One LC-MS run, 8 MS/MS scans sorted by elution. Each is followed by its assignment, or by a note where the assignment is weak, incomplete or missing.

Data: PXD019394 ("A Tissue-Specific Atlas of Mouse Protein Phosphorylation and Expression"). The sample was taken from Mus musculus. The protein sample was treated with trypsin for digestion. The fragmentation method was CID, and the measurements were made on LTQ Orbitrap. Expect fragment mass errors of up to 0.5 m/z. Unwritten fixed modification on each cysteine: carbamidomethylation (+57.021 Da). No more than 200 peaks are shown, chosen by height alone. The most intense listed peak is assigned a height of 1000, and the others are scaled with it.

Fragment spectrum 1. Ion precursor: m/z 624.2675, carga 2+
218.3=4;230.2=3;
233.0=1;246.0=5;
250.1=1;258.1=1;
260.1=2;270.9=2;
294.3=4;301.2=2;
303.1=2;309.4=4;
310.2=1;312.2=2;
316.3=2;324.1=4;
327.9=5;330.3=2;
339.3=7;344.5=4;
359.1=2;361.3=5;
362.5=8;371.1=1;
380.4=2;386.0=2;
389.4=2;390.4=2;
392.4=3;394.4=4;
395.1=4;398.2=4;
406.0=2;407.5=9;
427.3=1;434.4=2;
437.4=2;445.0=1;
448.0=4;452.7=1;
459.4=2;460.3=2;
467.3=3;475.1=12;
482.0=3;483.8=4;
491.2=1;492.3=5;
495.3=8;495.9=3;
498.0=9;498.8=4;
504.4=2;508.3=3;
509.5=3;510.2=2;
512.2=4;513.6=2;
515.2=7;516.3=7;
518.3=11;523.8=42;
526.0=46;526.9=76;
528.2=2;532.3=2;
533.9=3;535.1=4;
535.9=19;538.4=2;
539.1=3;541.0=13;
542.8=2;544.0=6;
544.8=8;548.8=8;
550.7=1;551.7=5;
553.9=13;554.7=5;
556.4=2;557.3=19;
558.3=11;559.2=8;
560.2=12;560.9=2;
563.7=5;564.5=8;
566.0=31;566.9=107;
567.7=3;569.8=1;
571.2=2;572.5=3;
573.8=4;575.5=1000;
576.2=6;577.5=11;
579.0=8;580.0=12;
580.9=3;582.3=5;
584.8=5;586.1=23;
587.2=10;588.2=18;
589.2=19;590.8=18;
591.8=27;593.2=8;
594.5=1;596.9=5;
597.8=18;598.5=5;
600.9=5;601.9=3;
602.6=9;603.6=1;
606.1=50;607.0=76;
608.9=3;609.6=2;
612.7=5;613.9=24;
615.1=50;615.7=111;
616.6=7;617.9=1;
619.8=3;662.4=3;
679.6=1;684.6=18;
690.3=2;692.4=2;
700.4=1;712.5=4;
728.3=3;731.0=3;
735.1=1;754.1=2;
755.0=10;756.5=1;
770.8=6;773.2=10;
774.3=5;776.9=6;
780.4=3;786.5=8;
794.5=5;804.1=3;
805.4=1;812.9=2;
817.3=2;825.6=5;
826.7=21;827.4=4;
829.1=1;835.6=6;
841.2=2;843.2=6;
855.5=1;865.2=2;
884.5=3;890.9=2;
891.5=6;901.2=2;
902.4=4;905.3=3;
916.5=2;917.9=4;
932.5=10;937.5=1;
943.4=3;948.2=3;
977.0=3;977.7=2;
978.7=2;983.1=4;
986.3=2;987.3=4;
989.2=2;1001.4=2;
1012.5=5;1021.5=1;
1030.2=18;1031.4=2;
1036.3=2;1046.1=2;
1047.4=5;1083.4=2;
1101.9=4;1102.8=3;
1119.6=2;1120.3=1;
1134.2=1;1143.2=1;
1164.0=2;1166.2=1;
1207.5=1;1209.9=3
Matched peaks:
m/z 523.8: y9++
m/z 566.9: y10++
m/z 575.5: precursor-H3PO4++
m/z 606.1: y5
m/z 615.1: precursor-H2O++
ID: NSGSES(ph)PYKAK
Match confidence: probable, 95%
Modifications: phosphorylation on S6
Theoretical neutral mass: 1246.5231 Da
Precursor error: -2.1 ppm
Share of listed intensity explained: 49%
Cleavages seen: 3 of 10
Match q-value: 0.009
Protein match: S phase cyclin A-associated protein in the ER (Scaper, F8VQ70)

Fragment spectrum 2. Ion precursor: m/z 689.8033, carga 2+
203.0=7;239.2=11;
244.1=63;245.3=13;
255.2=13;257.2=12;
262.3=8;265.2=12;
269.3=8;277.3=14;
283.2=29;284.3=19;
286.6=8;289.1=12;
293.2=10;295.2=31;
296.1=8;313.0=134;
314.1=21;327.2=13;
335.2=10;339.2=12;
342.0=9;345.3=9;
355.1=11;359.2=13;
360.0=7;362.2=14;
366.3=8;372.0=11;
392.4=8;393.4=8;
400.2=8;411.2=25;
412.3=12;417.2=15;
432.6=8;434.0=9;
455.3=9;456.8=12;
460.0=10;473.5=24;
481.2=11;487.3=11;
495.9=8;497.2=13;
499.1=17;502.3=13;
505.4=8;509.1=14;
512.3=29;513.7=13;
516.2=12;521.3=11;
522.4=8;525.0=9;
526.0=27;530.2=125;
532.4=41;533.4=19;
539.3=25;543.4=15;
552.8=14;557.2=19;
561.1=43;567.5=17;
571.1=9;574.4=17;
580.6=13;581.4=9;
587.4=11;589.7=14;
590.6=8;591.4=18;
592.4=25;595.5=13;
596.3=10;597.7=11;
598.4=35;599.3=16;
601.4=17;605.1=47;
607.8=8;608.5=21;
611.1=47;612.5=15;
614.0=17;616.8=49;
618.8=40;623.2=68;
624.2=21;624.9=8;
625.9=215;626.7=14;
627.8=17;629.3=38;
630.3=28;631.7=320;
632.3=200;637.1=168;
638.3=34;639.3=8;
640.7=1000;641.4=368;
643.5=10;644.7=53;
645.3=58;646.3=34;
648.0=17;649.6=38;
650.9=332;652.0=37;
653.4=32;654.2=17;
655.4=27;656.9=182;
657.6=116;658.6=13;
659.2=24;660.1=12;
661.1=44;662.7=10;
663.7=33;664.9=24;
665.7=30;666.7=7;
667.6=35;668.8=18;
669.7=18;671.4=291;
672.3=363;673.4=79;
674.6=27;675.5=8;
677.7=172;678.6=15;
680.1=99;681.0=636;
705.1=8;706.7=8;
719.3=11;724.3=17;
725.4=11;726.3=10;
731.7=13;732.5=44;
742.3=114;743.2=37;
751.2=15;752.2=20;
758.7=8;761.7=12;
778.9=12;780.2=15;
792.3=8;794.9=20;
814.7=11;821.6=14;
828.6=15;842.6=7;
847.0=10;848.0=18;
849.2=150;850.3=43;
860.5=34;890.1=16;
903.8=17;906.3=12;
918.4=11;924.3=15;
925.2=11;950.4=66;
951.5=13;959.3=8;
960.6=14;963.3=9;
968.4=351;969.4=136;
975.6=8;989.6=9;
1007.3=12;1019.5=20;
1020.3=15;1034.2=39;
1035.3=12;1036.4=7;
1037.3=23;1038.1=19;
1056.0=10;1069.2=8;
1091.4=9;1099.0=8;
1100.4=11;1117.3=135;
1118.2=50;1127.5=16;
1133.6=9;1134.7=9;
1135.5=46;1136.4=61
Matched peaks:
m/z 244.1: y2
m/z 313.0: b3-H3PO4
m/z 530.2: y6
m/z 539.3: b5-H3PO4
m/z 637.1: b5
m/z 638.3: b5 isotope
m/z 640.7: precursor-H3PO4++
m/z 645.3: y7
m/z 681.0: precursor-H2O++
m/z 742.3: y8
m/z 743.2: y8 isotope
m/z 849.2: b7
m/z 850.3: b7 isotope
m/z 950.4: y10-H2O
m/z 951.5: y10-H2O isotope
m/z 968.4: y10
m/z 969.4: y10 isotope
m/z 1034.2: b10
m/z 1035.3: b10 isotope
m/z 1037.3: b11-H3PO4
m/z 1117.3: b11-H2O
m/z 1118.2: b11-H2O isotope
m/z 1135.5: b11
ID: RS(ph)SPEPDGGATPK
Match confidence: probable, 95%
Modifications: phosphorylation on S2
Theoretical neutral mass: 1377.5926 Da
Precursor error: -0.4 ppm
Share of listed intensity explained: 38%
Cleavages seen: 6 of 12
Protein match: SH2B adapter protein 2 (Sh2b2, Q9JID9)

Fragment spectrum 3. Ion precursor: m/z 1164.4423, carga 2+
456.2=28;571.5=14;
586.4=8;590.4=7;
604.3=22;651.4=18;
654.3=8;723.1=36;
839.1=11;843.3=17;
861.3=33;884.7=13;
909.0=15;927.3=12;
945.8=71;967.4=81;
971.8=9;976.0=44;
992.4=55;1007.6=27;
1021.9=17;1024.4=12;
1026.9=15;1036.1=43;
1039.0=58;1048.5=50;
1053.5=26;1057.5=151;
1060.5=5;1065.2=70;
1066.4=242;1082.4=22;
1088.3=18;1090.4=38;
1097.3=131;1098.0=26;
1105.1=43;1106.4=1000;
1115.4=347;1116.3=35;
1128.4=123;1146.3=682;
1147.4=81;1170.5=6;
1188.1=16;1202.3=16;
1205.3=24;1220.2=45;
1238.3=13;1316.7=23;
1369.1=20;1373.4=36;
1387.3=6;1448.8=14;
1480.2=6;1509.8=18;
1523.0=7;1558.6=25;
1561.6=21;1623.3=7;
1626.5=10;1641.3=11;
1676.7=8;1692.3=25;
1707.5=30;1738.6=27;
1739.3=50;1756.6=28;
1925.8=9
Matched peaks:
m/z 456.2: b4-H3PO4
m/z 604.3: y6
m/z 839.1: b7-H3PO4
m/z 861.3: y8
m/z 976.0: b8-H2O
m/z 1036.1: y18++
m/z 1090.4: y10
m/z 1105.1: b9-H2O
m/z 1115.4: precursor-H3PO4++
m/z 1205.3: y11
m/z 1220.2: b10-H2O
m/z 1369.1: b12-H3PO4
m/z 1373.4: y13-H2O
m/z 1558.6: y14
m/z 1561.6: y15-H3PO4
m/z 1626.5: b14-H3PO4
m/z 1676.7: y16-H3PO4
m/z 1707.5: b14-NH3
m/z 1756.6: y16-H2O
ID: EKT(ph)DDTS(ph)GEDNDEKEAVASK
Match confidence: likely, 80%
Alternatives: EKTDDT(ph)S(ph)GEDNDEKEAVASK (unlikely, 15%); EKT(ph)DDT(ph)SGEDNDEKEAVASK (unlikely, 5%)
The doubt is over which residue is modified.
Protein match: Nuclear receptor corepressor 2 (Ncor2, Q9WU42)

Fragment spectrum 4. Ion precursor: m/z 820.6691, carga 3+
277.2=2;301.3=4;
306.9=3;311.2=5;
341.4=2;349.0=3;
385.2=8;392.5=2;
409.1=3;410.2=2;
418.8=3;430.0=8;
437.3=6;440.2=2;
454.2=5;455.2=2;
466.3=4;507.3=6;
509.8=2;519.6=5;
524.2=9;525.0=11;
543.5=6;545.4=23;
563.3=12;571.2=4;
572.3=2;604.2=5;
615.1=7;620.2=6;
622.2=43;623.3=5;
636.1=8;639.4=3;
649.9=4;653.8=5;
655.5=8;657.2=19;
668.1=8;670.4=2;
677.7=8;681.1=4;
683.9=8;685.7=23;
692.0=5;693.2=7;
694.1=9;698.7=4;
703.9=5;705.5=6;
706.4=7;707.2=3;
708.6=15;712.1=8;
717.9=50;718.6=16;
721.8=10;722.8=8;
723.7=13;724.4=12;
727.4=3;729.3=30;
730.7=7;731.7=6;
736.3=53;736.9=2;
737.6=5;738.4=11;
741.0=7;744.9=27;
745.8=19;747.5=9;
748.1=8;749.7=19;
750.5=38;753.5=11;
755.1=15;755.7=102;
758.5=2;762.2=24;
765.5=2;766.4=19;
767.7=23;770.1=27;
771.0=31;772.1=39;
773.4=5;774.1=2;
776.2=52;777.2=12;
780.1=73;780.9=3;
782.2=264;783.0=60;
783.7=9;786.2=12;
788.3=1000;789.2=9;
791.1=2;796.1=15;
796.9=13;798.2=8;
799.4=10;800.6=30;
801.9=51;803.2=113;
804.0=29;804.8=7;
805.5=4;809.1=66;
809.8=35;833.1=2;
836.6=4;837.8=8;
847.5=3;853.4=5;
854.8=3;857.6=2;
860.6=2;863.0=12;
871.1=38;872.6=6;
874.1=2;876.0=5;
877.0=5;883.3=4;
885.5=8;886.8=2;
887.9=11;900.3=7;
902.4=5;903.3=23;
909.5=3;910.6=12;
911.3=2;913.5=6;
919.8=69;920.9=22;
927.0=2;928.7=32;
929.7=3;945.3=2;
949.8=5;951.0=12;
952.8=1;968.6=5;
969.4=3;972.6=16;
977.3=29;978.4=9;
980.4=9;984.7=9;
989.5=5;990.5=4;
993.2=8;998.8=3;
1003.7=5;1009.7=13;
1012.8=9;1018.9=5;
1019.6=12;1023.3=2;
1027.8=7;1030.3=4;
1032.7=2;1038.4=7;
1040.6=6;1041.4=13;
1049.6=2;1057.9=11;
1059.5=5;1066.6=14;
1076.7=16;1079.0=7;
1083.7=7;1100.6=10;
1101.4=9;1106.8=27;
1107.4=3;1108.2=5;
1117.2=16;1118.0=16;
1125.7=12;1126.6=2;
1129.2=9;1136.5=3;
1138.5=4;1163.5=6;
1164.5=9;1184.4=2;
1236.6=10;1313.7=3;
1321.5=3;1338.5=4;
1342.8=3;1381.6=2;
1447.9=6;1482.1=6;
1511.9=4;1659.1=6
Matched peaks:
m/z 622.2: b5
m/z 623.3: b5 isotope
m/z 736.3: y14++
m/z 771.0: y15-H3PO4++
m/z 788.3: precursor-H3PO4+++
m/z 871.1: y17-H3PO4++
m/z 919.8: y17++
m/z 928.7: y18-H3PO4++
m/z 977.3: y18++
m/z 1106.8: b20++
ID: LPS(ph)EDSLS(ph)SASTSHSENSVHTK
Match confidence: unlikely, 30%
Alternatives: LPS(ph)EDS(ph)LSSASTSHSENSVHTK (unlikely, 25%); LPS(ph)EDSLSS(ph)ASTSHSENSVHTK (unlikely, 15%); LPS(ph)EDSLSSAS(ph)TSHSENSVHTK (unlikely, 5%)
The doubt is over which residue is modified.

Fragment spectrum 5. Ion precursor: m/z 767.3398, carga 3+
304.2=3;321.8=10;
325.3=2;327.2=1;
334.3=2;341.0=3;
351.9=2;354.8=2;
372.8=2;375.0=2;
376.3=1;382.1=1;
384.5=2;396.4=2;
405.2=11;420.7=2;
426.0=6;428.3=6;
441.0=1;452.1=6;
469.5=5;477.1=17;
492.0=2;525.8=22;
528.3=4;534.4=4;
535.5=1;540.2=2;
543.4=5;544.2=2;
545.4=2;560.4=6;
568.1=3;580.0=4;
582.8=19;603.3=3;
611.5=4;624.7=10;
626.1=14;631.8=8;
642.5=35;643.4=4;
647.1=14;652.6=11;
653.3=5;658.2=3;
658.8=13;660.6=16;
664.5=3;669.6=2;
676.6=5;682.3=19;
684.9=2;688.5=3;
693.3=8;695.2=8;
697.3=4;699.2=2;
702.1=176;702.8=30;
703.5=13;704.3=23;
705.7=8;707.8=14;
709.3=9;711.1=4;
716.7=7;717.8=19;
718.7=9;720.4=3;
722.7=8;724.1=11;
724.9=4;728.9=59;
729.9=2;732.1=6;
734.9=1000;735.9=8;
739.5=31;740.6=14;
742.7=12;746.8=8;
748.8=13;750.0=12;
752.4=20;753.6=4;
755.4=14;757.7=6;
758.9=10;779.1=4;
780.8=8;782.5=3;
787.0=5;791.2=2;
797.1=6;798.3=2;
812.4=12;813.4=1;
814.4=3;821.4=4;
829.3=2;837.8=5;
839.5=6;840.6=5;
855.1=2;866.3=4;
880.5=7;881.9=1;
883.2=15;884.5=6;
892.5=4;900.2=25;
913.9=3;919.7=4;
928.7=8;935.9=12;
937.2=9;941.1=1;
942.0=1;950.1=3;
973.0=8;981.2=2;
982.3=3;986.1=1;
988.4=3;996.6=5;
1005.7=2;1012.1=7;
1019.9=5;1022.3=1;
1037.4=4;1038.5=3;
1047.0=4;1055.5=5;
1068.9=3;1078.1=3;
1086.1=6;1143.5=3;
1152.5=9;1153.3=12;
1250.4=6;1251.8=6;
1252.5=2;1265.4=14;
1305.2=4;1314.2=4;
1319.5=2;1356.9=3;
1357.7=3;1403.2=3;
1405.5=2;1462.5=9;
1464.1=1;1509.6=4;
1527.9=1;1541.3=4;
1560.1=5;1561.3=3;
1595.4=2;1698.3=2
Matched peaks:
m/z 525.8: y10++
m/z 642.5: y6
m/z 643.4: y6 isotope
m/z 702.1: b14-H2O++
m/z 734.9: precursor-H3PO4+++
m/z 752.4: y15++
ID: S(ph)AASREDLAGPDIGAS(ph)PQGGRK
Match confidence: possible, 55%
Alternatives: SAAS(ph)REDLAGPDIGAS(ph)PQGGRK (unlikely, 35%)
The doubt is over which residue is modified.
Protein match: Ras-specific guanine nucleotide-releasing factor RalGPS2 (Ralgps2, Q9ERD6)

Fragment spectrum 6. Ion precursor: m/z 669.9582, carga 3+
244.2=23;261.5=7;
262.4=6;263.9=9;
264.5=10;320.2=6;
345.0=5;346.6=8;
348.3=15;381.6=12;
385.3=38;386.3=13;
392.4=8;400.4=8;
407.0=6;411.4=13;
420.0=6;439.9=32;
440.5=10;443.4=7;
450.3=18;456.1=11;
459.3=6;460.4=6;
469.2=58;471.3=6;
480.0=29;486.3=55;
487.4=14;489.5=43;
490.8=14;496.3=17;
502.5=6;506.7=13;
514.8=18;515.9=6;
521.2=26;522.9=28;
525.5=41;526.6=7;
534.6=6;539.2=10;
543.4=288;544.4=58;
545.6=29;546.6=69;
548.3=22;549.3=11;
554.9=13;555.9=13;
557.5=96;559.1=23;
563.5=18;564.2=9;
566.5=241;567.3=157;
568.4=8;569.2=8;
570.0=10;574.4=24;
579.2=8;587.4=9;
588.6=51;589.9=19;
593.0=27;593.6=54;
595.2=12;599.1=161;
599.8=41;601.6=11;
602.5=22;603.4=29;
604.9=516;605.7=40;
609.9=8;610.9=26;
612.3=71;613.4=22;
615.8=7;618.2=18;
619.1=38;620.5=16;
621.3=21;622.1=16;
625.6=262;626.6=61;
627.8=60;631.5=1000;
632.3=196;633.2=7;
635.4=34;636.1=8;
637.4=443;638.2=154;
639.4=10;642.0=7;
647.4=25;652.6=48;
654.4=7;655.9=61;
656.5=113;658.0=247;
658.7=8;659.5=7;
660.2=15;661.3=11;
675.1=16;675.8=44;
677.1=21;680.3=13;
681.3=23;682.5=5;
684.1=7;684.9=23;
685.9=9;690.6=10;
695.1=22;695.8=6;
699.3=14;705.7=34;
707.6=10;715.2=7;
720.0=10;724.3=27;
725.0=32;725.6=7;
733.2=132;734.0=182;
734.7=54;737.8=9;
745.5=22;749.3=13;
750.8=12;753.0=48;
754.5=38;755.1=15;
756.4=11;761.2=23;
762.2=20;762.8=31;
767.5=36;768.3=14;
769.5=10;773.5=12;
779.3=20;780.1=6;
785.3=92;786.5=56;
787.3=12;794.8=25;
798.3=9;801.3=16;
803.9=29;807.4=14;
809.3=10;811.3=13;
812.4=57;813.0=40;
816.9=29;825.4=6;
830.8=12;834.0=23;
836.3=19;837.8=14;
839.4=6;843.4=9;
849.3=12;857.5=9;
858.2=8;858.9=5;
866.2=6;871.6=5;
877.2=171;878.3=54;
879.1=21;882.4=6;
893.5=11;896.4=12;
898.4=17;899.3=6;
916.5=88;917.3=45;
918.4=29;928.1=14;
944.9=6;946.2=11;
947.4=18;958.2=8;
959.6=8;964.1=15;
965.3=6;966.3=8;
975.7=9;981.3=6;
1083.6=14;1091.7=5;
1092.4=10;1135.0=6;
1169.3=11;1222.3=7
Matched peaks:
m/z 244.2: b2
m/z 385.3: y3
m/z 386.3: y3 isotope
m/z 486.3: y4
m/z 487.4: y4 isotope
m/z 522.9: y9++
m/z 543.4: y5
m/z 544.4: y5 isotope
m/z 557.5: y10-H2O++
m/z 566.5: y10++
m/z 637.4: precursor-H3PO4+++
m/z 656.5: y6
m/z 733.2: b12++
m/z 779.3: b7-H3PO4
m/z 780.1: b7-H3PO4 isotope
m/z 785.3: y7
m/z 834.0: y15-H3PO4++
m/z 877.2: b7
m/z 878.3: b7 isotope
m/z 916.5: y8
ID: SRS(ph)SS(ph)PDSKMELGTPLR
Match confidence: possible, 40%
Alternatives: SRSS(ph)S(ph)PDSKMELGTPLR (unlikely, 25%); SRS(ph)S(ph)SPDSKMELGTPLR (unlikely, 25%)
The doubt is over which residue is modified.
Protein match: Serine/arginine repetitive matrix protein 2 (Srrm2, Q8BTI8)

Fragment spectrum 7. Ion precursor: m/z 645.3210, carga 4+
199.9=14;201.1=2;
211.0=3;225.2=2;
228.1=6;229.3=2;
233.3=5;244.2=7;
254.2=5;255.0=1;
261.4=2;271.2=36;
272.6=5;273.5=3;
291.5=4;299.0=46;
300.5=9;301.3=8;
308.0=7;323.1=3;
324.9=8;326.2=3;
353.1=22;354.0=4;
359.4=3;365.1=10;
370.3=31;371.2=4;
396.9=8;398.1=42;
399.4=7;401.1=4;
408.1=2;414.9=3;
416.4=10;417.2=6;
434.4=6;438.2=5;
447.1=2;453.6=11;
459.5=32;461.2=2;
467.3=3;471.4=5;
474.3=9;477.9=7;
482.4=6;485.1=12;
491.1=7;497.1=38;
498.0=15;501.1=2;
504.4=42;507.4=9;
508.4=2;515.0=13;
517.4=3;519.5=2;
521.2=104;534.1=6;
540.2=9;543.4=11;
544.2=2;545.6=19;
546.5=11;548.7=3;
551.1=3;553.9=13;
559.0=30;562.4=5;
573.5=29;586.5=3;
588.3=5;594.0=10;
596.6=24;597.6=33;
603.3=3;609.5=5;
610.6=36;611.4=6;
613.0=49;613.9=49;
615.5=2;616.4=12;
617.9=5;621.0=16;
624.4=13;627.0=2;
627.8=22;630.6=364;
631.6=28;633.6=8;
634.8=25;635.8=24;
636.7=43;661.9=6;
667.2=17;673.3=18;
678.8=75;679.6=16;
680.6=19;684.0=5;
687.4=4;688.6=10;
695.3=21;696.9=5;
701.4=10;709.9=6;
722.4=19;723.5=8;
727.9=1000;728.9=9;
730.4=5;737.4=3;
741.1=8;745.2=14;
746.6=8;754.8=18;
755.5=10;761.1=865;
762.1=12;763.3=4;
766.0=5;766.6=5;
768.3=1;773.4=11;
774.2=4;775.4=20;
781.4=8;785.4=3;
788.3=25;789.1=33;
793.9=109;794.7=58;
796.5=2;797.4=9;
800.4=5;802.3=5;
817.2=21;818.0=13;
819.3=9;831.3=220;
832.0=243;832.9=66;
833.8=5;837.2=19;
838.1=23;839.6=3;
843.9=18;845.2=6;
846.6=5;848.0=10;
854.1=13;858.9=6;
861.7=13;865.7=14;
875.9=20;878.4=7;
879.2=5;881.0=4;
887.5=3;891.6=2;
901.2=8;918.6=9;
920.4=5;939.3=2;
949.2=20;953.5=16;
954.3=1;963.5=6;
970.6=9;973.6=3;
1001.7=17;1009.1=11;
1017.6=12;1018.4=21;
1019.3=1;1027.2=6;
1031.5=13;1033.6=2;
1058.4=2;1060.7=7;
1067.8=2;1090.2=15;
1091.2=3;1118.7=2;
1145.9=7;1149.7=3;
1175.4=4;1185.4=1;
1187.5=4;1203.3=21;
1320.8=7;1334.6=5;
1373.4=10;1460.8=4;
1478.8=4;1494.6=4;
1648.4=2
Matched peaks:
m/z 271.2: a4
m/z 299.0: b4
m/z 459.5: y12+++
m/z 504.4: y9++
m/z 521.2: y14+++
m/z 596.6: y16+++
m/z 610.6: y11++
m/z 678.8: y18+++
m/z 727.9: y19+++
m/z 761.1: y20+++
m/z 793.9: y21+++
m/z 1018.4: b10
m/z 1019.3: b10 isotope
ID: AGAVVFSCLIANRPDGNSRPAT(ph)PK
Match confidence: likely, 70%
Alternatives: AGAVVFSCLIANRPDGNS(ph)RPATPK (unlikely, 30%)
The doubt is over which residue is modified.
Protein match: S phase cyclin A-associated protein in the ER (Scaper, F8VQ70)

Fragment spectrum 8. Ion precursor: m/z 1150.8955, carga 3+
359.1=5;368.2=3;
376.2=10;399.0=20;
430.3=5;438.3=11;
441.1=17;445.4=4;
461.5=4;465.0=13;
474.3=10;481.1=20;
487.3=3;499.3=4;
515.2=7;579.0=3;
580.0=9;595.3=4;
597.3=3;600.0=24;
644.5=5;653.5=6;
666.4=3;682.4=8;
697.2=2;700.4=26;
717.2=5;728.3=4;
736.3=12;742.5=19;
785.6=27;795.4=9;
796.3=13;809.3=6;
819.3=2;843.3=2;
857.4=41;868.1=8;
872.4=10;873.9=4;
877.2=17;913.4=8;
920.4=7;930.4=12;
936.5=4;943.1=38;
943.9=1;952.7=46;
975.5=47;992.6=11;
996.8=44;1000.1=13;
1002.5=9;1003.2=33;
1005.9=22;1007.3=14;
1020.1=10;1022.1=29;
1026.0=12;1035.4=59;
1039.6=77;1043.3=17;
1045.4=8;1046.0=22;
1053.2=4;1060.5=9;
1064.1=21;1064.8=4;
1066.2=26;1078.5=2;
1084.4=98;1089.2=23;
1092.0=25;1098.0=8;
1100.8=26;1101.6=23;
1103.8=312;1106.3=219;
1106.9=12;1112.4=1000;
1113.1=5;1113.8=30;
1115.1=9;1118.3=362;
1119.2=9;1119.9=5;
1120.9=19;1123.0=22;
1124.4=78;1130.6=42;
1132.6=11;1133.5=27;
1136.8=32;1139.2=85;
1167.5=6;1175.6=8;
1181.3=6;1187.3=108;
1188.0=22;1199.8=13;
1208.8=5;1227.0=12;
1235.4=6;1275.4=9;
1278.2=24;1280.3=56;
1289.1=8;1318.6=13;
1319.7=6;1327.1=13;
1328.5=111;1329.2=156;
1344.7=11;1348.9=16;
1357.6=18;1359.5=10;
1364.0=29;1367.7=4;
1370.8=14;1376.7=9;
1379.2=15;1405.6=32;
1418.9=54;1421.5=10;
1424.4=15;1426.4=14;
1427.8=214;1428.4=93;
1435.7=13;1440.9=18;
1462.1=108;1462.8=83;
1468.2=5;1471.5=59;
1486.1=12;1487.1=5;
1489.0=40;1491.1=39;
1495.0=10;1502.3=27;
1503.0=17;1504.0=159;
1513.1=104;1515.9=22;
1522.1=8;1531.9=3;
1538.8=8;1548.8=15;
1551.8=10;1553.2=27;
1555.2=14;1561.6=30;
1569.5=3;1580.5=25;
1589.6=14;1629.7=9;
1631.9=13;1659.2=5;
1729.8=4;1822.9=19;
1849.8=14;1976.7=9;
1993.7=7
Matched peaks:
m/z 600.0: y11++
m/z 700.4: y6
m/z 785.6: y14++
m/z 943.1: y17++
m/z 1005.9: b18++
m/z 1064.1: y19++
m/z 1084.4: y29+++
m/z 1118.3: precursor-H3PO4+++
m/z 1187.3: y21++
m/z 1280.3: y23++
m/z 1329.2: y24++
m/z 1427.8: y26++
m/z 1462.1: y27-H3PO4++
m/z 1502.3: y27-H2O++
m/z 1513.1: y28-H3PO4++
m/z 1515.9: b28-H2O++
m/z 1561.6: y28++
ID: AEKTS(ph)PTPSVFVELGEEELEAVTARPEAVER
Match confidence: probable, 90%
Alternatives: AEKT(ph)SPTPSVFVELGEEELEAVTARPEAVER (unlikely, 10%)
The doubt is over which residue is modified.
Modifications: phosphorylation on S5
Theoretical neutral mass: 3449.6603 Da
Precursor error: +1.3 ppm
Share of listed intensity explained: 26%
Cleavages seen: 12 of 30
Protein match: Bcl-2-like protein 13 (Bcl2l13, P59017)